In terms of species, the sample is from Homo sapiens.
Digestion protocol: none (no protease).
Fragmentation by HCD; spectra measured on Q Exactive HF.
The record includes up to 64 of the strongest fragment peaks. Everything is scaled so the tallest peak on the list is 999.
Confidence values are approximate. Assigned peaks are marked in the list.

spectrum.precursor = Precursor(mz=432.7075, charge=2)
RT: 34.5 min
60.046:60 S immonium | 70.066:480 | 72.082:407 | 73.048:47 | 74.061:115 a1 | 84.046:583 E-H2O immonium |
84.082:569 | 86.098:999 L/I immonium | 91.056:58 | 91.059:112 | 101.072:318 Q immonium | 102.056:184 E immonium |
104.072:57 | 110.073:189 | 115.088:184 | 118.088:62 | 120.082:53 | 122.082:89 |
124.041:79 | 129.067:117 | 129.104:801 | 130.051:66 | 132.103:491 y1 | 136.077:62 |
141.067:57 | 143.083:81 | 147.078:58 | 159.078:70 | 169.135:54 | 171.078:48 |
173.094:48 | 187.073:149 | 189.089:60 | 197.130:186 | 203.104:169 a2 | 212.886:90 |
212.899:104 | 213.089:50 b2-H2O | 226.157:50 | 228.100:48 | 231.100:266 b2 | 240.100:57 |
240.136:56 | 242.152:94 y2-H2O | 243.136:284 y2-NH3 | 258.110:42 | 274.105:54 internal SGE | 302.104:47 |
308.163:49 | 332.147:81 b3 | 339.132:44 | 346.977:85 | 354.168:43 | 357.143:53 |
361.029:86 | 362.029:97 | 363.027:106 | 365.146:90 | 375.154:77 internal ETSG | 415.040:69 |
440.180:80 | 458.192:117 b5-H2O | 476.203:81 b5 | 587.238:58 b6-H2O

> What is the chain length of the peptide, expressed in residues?
Its length is 8 residues.

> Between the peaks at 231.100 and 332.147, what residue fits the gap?
That is a gap of 101.047, so it matches threonine (T) (residue mass 101.048).

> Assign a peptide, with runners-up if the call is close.
TETSGEQL (confidence 98%)

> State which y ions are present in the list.
y1.

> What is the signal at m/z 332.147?
m/z 332.147 is identified as b3, representing the first 3 residues (TET), charge 1+.

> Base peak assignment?
Ion: L/I immonium. m/z: 86.098. Corresponds to the immonium ion of leucine or isoleucine.

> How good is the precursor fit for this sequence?
Error in ppm: +15.3 (calculated m/z 432.7009).